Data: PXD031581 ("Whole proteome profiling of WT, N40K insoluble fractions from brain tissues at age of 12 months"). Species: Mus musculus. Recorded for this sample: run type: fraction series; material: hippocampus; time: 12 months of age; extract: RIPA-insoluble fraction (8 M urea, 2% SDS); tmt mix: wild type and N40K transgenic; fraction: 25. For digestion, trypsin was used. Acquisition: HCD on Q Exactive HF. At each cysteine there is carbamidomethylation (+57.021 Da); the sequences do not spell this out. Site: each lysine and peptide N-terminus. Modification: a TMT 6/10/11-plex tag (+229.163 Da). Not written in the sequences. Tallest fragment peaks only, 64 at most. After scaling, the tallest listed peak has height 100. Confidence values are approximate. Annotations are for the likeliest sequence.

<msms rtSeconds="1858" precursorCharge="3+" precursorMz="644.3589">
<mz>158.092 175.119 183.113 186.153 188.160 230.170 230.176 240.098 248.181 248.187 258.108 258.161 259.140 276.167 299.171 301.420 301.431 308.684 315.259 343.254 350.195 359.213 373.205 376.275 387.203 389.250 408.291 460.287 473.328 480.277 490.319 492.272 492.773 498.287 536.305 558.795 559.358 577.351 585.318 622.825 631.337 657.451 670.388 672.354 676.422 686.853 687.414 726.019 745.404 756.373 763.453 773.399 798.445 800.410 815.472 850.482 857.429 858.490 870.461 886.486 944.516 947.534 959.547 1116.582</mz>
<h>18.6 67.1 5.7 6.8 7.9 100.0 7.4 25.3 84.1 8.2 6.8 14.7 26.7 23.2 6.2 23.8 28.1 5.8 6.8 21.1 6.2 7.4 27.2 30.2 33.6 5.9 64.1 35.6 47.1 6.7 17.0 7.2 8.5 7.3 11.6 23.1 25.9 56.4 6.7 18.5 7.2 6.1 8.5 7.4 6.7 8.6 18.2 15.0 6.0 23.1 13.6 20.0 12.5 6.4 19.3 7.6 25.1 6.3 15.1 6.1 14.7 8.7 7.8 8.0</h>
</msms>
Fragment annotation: intact tag = 230.17, y1 = 175.12, y4 = 460.29, y2-17 = 259.14, y5 = 559.36, b6-17 = 857.43, y2 = 276.17, b8(2+) = 558.80, y7 = 815.47, y1-17 = 158.09, b9(2+) = 622.83, y6 = 687.41, b14-17(2+) = 870.46, y8 = 944.52, b2(2+) = 258.16, y7-17 = 798.45, b10(2+) = 686.85, y6-17 = 670.39, b8 = 1116.58, b4-17 = 672.35, b1 = 359.21, b2-17 = 498.29, b3-17 = 585.32, b5-17 = 800.41, int QGL = 299.17, y3 = 389.25
Ranked matches: {"ERSSQGLEQQVAITR": "99%"}
Mods: only the fixed ones; Monoisotopic mass: 1930.0435 Da; Precursor mass error: +5.9 ppm; Matched intensity: 44%; Protein: 2-oxoglutarate dehydrogenase-like, mitochondrial (Ogdhl, E9Q7L0); Stretches of unproven order: S3-L7
Probably mixed in: EREELPPSSVSNK, 3+, precursor 644.03. Ions: y1 = 376.28, y2 = 490.32, y3 = 577.35, y4 = 676.42, y5 = 763.45, b4 = 773.40, y6 = 850.48, b5 = 886.49, y7 = 947.53